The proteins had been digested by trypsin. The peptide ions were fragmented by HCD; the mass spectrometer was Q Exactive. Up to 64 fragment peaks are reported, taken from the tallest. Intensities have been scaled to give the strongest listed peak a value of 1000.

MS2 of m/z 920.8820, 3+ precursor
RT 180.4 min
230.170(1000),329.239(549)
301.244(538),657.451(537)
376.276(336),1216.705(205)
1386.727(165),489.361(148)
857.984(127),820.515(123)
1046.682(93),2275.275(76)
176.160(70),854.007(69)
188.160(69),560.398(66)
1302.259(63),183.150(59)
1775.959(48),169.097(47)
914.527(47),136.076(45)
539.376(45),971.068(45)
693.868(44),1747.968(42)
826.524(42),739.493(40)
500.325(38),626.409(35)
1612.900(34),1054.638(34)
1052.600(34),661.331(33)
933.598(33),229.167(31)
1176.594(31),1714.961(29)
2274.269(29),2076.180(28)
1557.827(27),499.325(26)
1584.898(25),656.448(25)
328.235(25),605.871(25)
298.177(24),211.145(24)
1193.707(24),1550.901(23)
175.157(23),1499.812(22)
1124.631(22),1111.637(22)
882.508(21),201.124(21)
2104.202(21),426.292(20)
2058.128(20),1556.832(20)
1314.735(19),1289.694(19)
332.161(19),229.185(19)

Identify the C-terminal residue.
K, lysine.

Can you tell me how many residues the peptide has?
It contains 20 residues.

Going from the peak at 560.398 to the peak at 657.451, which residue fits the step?
The gap equals 97.053 and corresponds to proline (P), which has a residue mass of 97.053.

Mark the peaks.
[(230.17, "intact tag"), (329.24, "b1"), (301.24, "a1"), (657.45, "y4"), (376.28, "y1"), (1216.71, "y19^2"), (489.36, "y2"), (857.98, "b13^2"), (820.52, "y5"), (1046.68, "y7"), (854.01, "y12^2"), (560.40, "y3"), (183.15, "PI-CO internal"), (169.10, "PA internal"), (914.53, "b14^2"), (136.08, "Imm-Y"), (539.38, "b3"), (971.07, "b15^2"), (826.52, "b6"), (739.49, "b5"), (626.41, "b4"), (1054.64, "b8"), (1052.60, "b16^2"), (933.60, "y6"), (1714.96, "b13"), (605.87, "b9^2"), (298.18, "PIS internal"), (211.15, "PI internal"), (1193.71, "b9-NH3"), (1550.90, "y11"), (1111.64, "y17^2"), (201.12, "IS internal"), (2104.20, "b16"), (426.29, "b2"), (332.16, "YPA internal")]

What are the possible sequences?
1. [TMT6plex]-VPISLSIDRLEFDLLYPAIK[TMT6plex]	0.99

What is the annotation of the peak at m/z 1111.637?
m/z 1111.637, ion y17^2, the last 17 residues (SLSIDRLEFDLLYPAIK), charge 2+.

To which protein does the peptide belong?
BPI fold-containing family B member 1 (BPIFB1, Q8TDL5), residues 221 to 240.